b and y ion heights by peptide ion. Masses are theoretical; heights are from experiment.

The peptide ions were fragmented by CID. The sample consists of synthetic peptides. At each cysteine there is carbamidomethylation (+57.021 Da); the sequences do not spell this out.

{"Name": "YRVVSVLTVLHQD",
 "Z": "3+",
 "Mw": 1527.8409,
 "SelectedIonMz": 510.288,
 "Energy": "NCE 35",
 "peak_list": [[459.77, 100, "b8++"], [634.38, 58, "b11++"], [712.36, 54, "y6"], [409.25, 50, "b7++"], [698.41, 38, "b12++"], [356.68, 29, "y6++"], [399.16, 29, "y3"], [565.85, 29, "b10++"], [611.31, 29, "y5"], [704.41, 29, "b6"], [413.23, 25, "y7++"], [262.10, 21, "y2"], [462.76, 21, "y8++"], [918.54, 21, "b8"], [817.49, 17, "b7"], [306.16, 12, "y5++"], [419.24, 12, "b3"], [518.31, 8, "b4"], [605.34, 8, "b5"], [256.63, 4, "y4++"], [683.40, 4, "y12++"]]}

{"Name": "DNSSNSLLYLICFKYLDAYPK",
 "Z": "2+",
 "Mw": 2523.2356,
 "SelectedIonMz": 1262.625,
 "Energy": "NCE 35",
 "peak_list": [[1304.63, 100, "y10"], [1693.87, 97, "y13"], [1205.11, 94, "y20++"], [1530.80, 86, "y12"], [1417.72, 80, "y11"], [1806.95, 35, "y14"], [478.27, 29, "y4"], [1144.60, 26, "y9"], [997.54, 24, "y8"], [869.44, 23, "y7"], [1220.62, 23, "b11"], [1107.53, 17, "b10"], [1931.96, 15, "b16"], [960.52, 14, "y15++"], [1148.09, 11, "y19++"], [593.29, 9, "y5"], [706.38, 9, "y6"], [994.45, 9, "b9"], [1104.57, 9, "y18++"], [1818.87, 8, "b15"], [1920.03, 8, "y15"], [831.38, 7, "b8"], [1004.04, 7, "y16++"], [1061.06, 7, "y17++"], [1141.05, 7, "b19++"], [1189.57, 6, "b20++"], [407.23, 4, "y3"], [718.30, 4, "b7"], [903.98, 4, "y14++"], [518.18, 3, "b5"], [605.22, 3, "b6"], [828.41, 3, "b14++"], [847.44, 3, "y13++"], [1059.51, 3, "b18++"], [1380.65, 3, "b12"], [1527.71, 3, "b13"], [765.90, 2, "y12++"], [909.94, 2, "b15++"], [966.48, 2, "b16++"], [1655.81, 2, "b14"], [1024.00, 1, "b17++"]]}

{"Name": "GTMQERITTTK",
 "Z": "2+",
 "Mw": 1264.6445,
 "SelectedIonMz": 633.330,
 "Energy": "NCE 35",
 "peak_list": [[554.29, 100, "y9++"], [1018.50, 100, "b9"], [1119.55, 100, "b10"], [917.45, 78, "b8"], [450.26, 56, "y4"], [719.44, 56, "y6"], [816.40, 56, "b7"], [349.21, 44, "y3"], [703.32, 44, "b6"], [848.48, 44, "y7"], [248.16, 33, "y2"], [604.82, 33, "y10++"], [976.54, 33, "y8"], [488.77, 22, "y8++"], [547.22, 22, "b5"], [563.34, 22, "y5"]]}

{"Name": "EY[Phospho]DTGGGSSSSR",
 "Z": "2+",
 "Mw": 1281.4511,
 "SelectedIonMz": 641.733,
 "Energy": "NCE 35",
 "peak_list": [[436.22, 100, "y4"], [580.27, 95, "y6"], [694.31, 91, "y8"], [795.36, 58, "y9"], [910.39, 58, "y10"], [349.18, 55, "y3"], [589.15, 55, "b4"], [523.25, 36, "y5"], [262.15, 27, "y2"], [373.08, 27, "b2"], [488.11, 24, "b3"], [1108.35, 23, "b11"], [637.29, 21, "y7"], [847.25, 19, "b8"], [577.21, 17, "y11++"], [455.70, 14, "y10++"], [760.22, 12, "b7"], [1021.31, 7, "b10"], [703.20, 5, "b6"], [1153.42, 2, "y11"]]}

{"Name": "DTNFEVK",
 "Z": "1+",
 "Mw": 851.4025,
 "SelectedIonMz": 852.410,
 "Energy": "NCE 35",
 "peak_list": [[737.38, 100, "y6"], [607.24, 60, "b5"], [478.19, 31, "b4"], [706.30, 29, "b6"], [522.29, 18, "y4"], [636.34, 15, "y5"], [331.12, 9, "b3"], [375.22, 9, "y3"], [246.18, 4, "y2"]]}

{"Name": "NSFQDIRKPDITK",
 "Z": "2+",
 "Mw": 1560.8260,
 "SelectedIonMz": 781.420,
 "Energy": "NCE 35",
 "peak_list": [[1201.60, 100, "b10"], [970.60, 72, "y8"], [708.37, 68, "b12++"], [989.52, 59, "b8"], [861.42, 53, "b7"], [724.40, 36, "y12++"], [349.15, 33, "b3"], [573.32, 33, "y5"], [361.24, 30, "y3"], [607.35, 30, "y10++"], [1314.68, 27, "b11"], [592.24, 26, "b5"], [680.88, 20, "y11++"], [1085.63, 20, "y9"], [857.52, 17, "y7"], [1213.69, 17, "y10"], [601.30, 16, "b10++"], [248.16, 15, "y2"], [701.42, 14, "y6"], [476.27, 11, "y4"], [477.21, 10, "b4"], [543.79, 9, "b9++"], [1415.73, 8, "b12"], [485.81, 5, "y8++"], [351.21, 4, "y6++"], [431.21, 3, "b7++"], [1086.57, 2, "b9"], [1360.76, 2, "y11"]]}

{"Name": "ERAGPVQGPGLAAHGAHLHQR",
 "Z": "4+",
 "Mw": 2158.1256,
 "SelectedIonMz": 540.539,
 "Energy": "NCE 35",
 "peak_list": [[711.38, 100, "y14++"], [682.87, 69, "y13++"], [455.58, 58, "y13+++"], [475.25, 56, "b10++"], [511.26, 21, "b5"], [531.79, 20, "b11++"], [610.33, 18, "b6"], [398.21, 14, "b8++"], [738.39, 14, "b7"], [795.41, 14, "b8"], [369.70, 13, "b7++"], [634.34, 12, "y12++"], [517.27, 11, "y15+++"], [513.77, 9, "y9++"], [549.29, 9, "y10++"], [305.67, 8, "b6++"], [550.30, 7, "y16+++"], [605.83, 7, "y11++"], [775.41, 7, "y15++"], [478.25, 5, "y8++"], [256.13, 3, "b5++"], [409.72, 3, "y7++"], [440.24, 3, "y3"], [567.31, 3, "b12++"], [582.65, 3, "y17+++"], [414.21, 2, "b4"], [553.32, 2, "y4"], [602.83, 2, "b13++"], [625.33, 2, "y19+++"], [303.18, 1, "y2"], [342.85, 1, "y9+++"], [404.22, 1, "y11+++"], [446.74, 1, "b9++"], [490.59, 1, "b16+++"]]}

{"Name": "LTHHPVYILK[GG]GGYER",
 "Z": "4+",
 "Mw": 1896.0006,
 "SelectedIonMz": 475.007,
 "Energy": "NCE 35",
 "peak_list": [[581.27, 100, "y5"], [439.59, 68, "b10+++"], [561.63, 68, "y13+++"], [524.25, 48, "y4"], [537.81, 42, "b9++"], [595.31, 36, "y14+++"], [412.21, 30, "y6++"], [606.82, 30, "y9++"], [481.27, 28, "b8++"], [343.19, 24, "b6++"], [458.59, 23, "b11+++"], [489.26, 16, "b4"], [525.29, 14, "y8++"], [424.72, 13, "b7++"], [467.22, 11, "y3"], [215.14, 8, "b2"], [304.16, 8, "y2"], [437.91, 8, "y10+++"], [704.88, 8, "y11++"], [468.75, 6, "y7++"], [586.31, 6, "b5"], [961.53, 6, "b8"], [275.14, 5, "y6+++"], [515.94, 5, "y12+++"], [823.41, 5, "y6"], [175.12, 4, "y1"], [531.96, 4, "b13+++"], [574.97, 4, "b14+++"], [656.36, 4, "y10++"], [773.41, 4, "y12++"], [229.13, 3, "b6+++"], [352.20, 3, "b3"], [404.88, 3, "y9+++"], [685.38, 3, "b6"], [152.58, 2, "y2++"], [245.13, 2, "b4++"], [291.14, 2, "y5++"], [358.87, 2, "b9+++"], [658.88, 2, "b10++"], [848.44, 2, "b7"], [936.49, 2, "y7"], [262.63, 1, "y4++"], [283.49, 1, "b7+++"], [293.66, 1, "b5++"], [321.18, 1, "b8+++"]]}

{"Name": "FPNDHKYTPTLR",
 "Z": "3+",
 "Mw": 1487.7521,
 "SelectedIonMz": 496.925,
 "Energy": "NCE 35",
 "peak_list": [[508.29, 100, "y8++"], [486.30, 95, "y4"], [671.35, 93, "y11++"], [622.82, 81, "y10++"], [474.20, 65, "b4"], [750.41, 56, "y6"], [451.71, 44, "b7++"], [370.18, 40, "b6++"], [587.35, 37, "y5"], [439.76, 30, "y7++"], [611.26, 19, "b5"], [245.13, 12, "b2"], [175.12, 9, "y1"], [243.66, 9, "y4++"], [389.25, 9, "y3"], [375.71, 7, "y6++"], [657.83, 7, "b11++"], [739.35, 7, "b6"], [565.80, 5, "y9++"], [294.18, 2, "y5++"], [359.17, 2, "b3"], [601.29, 2, "b10++"], [878.51, 2, "y7"], [1003.46, 2, "b8"]]}

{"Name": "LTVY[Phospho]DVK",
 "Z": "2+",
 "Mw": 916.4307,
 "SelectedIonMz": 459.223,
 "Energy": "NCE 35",
 "peak_list": [[703.31, 100, "y5"], [672.26, 67, "b5"], [246.18, 55, "y2"], [215.14, 27, "b2"], [604.24, 23, "y4"], [804.35, 16, "y6"], [352.16, 6, "y5++"], [402.68, 5, "y6++"], [147.11, 3, "y1"], [361.21, 2, "y3"], [557.24, 2, "b4"], [771.33, 1, "b6"]]}

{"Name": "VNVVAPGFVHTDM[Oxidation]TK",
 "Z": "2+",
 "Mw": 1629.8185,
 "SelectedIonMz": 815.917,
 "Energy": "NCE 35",
 "peak_list": [[1148.54, 100, "y10"], [1219.58, 30, "y11"], [574.77, 15, "y10++"], [610.29, 15, "y11++"], [313.19, 13, "b3"], [659.83, 13, "y12++"], [709.36, 11, "y13++"], [483.29, 10, "b5"], [784.44, 10, "b8"], [748.33, 9, "y6"], [1318.65, 8, "y12"], [847.40, 6, "y7"], [412.26, 5, "b4"], [1051.49, 5, "y9"], [611.27, 4, "y5"], [1020.56, 4, "b10"], [395.20, 3, "y3"], [766.38, 3, "y14++"], [883.50, 3, "b9"], [994.47, 3, "y8"], [510.22, 2, "y4"], [1121.61, 2, "b11"], [1236.64, 2, "b12"]]}

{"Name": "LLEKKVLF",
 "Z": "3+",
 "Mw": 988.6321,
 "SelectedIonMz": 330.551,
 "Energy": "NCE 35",
 "peak_list": [[438.78, 100, "y7++"], [382.24, 28, "y6++"], [166.09, 13, "y1"], [412.78, 11, "b7++"], [227.18, 10, "b2"], [317.72, 3, "y5++"], [356.22, 2, "b3"], [279.17, 1, "y2"]]}